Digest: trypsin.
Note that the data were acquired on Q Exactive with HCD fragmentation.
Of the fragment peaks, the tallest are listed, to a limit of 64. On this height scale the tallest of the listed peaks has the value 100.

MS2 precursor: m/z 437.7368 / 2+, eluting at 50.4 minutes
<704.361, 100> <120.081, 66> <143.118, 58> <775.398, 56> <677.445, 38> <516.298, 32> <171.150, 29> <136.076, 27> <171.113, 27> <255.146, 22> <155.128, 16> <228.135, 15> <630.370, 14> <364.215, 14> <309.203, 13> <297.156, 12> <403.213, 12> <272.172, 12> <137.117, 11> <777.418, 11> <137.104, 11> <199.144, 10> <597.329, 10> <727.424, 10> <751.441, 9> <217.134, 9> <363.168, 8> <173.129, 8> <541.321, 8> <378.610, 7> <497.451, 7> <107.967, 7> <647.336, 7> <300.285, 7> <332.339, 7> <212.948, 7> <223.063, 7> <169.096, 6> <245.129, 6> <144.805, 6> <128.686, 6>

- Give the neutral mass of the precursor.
  M = (m/z − 1.00728) × 2 = 873.459 Da.

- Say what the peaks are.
  y2 272.172; y3 403.213; y4 516.298; y5 647.336; y6 704.361; y7 775.398; b2 171.113; b3 228.135; y2-NH3 255.146; a2 143.118

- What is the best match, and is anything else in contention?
  VAGMLMPR
ID confidence: almost certain